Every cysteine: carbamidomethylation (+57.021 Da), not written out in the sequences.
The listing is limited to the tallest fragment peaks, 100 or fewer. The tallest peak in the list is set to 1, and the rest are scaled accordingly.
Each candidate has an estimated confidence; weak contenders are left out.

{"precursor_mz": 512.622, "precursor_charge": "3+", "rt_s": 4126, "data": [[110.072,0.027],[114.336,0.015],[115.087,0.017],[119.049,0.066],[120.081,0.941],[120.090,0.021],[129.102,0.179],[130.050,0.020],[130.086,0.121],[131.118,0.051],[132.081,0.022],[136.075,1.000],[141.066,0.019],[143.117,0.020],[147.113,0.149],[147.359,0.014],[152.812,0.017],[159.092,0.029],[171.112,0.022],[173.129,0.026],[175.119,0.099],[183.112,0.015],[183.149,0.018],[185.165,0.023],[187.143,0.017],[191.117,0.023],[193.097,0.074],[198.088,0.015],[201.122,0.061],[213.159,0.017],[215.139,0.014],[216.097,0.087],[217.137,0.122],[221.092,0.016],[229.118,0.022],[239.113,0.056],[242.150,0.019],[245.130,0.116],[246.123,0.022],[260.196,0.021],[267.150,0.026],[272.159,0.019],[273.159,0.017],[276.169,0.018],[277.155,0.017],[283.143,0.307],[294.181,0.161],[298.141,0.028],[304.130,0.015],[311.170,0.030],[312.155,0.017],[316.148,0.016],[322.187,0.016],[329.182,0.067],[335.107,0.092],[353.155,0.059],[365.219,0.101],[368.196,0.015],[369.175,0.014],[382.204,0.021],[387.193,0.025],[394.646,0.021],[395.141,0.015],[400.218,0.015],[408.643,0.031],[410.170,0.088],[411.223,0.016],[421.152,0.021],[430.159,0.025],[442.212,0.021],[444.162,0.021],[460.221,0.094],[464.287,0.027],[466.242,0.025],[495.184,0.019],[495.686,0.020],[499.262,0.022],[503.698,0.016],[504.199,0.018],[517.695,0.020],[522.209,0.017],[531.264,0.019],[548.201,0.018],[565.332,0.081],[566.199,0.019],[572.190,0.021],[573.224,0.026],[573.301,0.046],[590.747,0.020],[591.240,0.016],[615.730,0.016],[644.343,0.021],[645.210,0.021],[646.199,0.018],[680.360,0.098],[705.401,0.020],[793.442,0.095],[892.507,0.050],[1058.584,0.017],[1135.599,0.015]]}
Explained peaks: 120.081 = imm(F) | 129.102 = y1-H2O+ | 130.086 = y1-NH3+ | 147.113 = y1+ | 183.112 = y3++ | 217.137 = a2+ | 245.130 = b2+ | 272.159 = int(TVA) | 276.169 = y2-H2O+ | 277.155 = y2-NH3+ | 294.181 = y2+ | 298.141 = int(DTV-H2O) | 311.170 = int(LSQ-H2O) | 316.148 = int(DTV) | 329.182 = int(LSQ) | 365.219 = y3+ | 400.218 = int(SQIA) | 442.212 = b4-H2O+ | 460.221 = b4+ | 464.287 = y4+ | 565.332 = y5+ | 573.301 = b5+ | 644.343 = b6+ | 680.360 = y6+ | 793.442 = y7+ | 892.507 = y8+
Proposed sequence: MLSQIAVLDTVAFK (very strong)
Matched intensity: 45%; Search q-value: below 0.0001; Observed mass: 1534.844 Da; Residues whose order the peaks leave open: M1-L2, S3-Q4

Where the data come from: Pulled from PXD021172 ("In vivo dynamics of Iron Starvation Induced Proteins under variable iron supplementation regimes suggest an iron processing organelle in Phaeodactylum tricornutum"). Material from Phaeodactylum tricornutum was analysed. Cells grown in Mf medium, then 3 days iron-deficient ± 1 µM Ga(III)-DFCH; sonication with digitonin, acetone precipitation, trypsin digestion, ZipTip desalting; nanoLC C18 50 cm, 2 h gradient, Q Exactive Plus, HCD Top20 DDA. Experimental condition: material: cells. The sample was digested using trypsin. Mass spectrometer used: Q Exactive Plus.